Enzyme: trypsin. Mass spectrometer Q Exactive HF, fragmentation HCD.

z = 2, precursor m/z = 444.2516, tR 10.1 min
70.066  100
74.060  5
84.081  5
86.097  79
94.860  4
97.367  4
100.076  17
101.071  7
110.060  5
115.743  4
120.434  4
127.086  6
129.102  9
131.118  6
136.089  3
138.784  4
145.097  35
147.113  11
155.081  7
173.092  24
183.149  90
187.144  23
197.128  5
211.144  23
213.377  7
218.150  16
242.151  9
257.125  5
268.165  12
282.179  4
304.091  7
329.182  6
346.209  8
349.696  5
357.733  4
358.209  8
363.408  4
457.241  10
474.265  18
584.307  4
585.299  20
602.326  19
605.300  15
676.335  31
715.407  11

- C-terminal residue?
  K = lysine.

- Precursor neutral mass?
  886.489 Da, which is the difference m/z − 1.00728 multiplied by 2.

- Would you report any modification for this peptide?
  No, nothing to report.

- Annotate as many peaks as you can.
  147.113 y(1), 218.150 y(2), 346.209 y(3), 474.265 y(4), 602.326 y(5), 715.407 y(6), 358.209 y(6)^2, 173.092 b(2), 129.102 y(1)-18, 329.182 y(3)-17, 457.241 y(4)-17, 585.299 y(5)-17, 349.696 y(6)-17^2, 155.081 b(2)-18, 268.165 b(3)-18, 145.097 a(2), 242.151 int. LQ, 257.125 int. QQ, 74.060 imm T, 84.081 imm K-17, 86.097 imm L/I, 101.071 imm Q

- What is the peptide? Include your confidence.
  ATLQQQAK
Estimated confidence: 99%

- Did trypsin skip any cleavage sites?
  Count: 0.

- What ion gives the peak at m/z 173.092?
  Ion b(2) is the peak at m/z 173.092: the first 2 residues (AT), charge 1+.